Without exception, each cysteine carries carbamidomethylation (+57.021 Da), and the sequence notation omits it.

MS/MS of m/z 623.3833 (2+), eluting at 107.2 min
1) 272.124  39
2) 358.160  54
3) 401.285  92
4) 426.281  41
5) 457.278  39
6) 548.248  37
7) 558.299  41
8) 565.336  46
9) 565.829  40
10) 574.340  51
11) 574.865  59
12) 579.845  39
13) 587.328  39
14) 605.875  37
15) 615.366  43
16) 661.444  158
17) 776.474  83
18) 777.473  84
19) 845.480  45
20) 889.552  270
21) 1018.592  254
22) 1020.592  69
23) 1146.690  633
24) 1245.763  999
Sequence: VKELDFLILR
How sure: firm, 99%
Modified residues: none; Molecular formula: C59H100N14O15; Precursor mass error: +2.2 ppm; Bonds covered: 6 of 9; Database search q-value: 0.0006; Protein: Phage protein (A0A6M4B7G0); Measured neutral mass: 1244.752 Da; Residues whose order the peaks leave open: F6-L7, I8-R10
Ions assigned: 1245.763 is parent, 1146.690 is y9, 889.552 is y7, 1018.592 is y8, 661.444 is y5, 401.285 is y3, 776.474 is y6, 358.160 is internal ELD, 565.336 is y9-NH3^2, 845.480 is b7

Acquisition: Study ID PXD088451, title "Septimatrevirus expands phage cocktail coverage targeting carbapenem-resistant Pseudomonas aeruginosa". The proteins had been digested by trypsin. Mass spectrometer used: timsTOF HT.